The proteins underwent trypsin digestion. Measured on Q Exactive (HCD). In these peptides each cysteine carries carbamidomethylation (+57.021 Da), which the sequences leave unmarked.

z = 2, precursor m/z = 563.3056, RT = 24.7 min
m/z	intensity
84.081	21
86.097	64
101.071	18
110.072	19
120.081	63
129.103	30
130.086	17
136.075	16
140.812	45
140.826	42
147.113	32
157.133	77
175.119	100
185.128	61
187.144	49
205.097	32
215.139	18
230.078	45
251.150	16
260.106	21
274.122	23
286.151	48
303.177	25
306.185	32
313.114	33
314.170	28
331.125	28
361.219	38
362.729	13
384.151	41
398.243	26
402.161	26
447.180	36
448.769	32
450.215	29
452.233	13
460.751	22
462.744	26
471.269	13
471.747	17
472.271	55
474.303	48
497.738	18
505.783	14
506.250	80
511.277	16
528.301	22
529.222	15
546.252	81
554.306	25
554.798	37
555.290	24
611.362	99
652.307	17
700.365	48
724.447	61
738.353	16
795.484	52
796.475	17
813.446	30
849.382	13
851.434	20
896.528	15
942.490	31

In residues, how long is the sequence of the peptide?
10 amino acid residues.

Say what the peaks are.
m/z 86.097: immonium L/I
m/z 110.072: immonium H
m/z 175.119: y(1)
m/z 230.078: b(2)
m/z 306.185: y(5)^2
m/z 313.114: b(3)-H2O
m/z 331.125: b(3)
m/z 361.219: y(3)
m/z 362.729: y(6)^2
m/z 384.151: b(4)-H2O
m/z 398.243: y(7)^2
m/z 402.161: b(4)
m/z 448.769: y(8)^2
m/z 474.303: y(4)
m/z 611.362: y(5)
m/z 652.307: b(6)
m/z 724.447: y(6)
m/z 795.484: y(7)
m/z 896.528: y(8)

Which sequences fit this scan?
DNTALHLSVR [99%]

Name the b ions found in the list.
b2, b3, b4 and b6.

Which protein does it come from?
Galectin domain-containing protein (PSYICH_LOCUS11482, A0A9P0D2P2), residues 53 to 62.

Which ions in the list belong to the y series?
y1, y3, y4, y5, y6, y7 and y8.

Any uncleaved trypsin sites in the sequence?
No site was missed.